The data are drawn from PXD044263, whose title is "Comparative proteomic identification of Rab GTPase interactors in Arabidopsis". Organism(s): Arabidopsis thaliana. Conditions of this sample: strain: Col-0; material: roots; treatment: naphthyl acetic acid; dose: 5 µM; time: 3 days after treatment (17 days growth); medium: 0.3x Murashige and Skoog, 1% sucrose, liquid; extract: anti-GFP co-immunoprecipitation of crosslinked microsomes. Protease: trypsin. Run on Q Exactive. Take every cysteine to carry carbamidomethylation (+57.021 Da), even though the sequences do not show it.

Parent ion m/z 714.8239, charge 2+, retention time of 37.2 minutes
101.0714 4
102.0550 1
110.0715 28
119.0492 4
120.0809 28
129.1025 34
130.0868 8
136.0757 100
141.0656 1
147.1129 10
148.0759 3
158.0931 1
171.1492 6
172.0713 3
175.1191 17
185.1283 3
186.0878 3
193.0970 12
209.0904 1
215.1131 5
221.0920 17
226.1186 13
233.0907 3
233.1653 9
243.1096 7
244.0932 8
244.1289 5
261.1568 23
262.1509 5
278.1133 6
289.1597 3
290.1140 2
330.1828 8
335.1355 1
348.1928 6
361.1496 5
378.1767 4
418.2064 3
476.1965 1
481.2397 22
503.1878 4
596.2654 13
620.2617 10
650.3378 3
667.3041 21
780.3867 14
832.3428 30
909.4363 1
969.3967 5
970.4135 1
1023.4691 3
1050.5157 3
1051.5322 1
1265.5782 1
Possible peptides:
1) YGGGANELADGYNK (confident)
PTMs: none | Calculated monoisotopic mass: 1427.6317 Da | Error: +1.1 ppm | Cleavages seen: 12 of 13 | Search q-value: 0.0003 | Precursor neutral mass: 1427.633 Da | Order not shown by the fragments: G11-Y12
Peak assignments:
* 147.1129 = y(1)
* 261.1568 = y(2)
* 481.2397 = y(4)
* 596.2654 = y(5)
* 667.3041 = y(6)
* 780.3867 = y(7)
* 909.4363 = y(8)
* 1023.4691 = y(9)
* 1265.5782 = y(13)
* 221.0920 = b(2)
* 278.1133 = b(3)
* 335.1355 = b(4)
* 129.1025 = y(1)-18
* 130.0868 = y(1)-17
* 244.1289 = y(2)-17
* 503.1878 = b(6)-17
* 193.0970 = a(2)
* 158.0931 = int. AN-28
* 172.0713 = int. GGG
* 185.1283 = int. LA
* 186.0878 = int. AN
* 243.1096 = int. GAN
* 244.0932 = int. NE
* 102.0550 = imm(E)
* 136.0757 = imm(Y)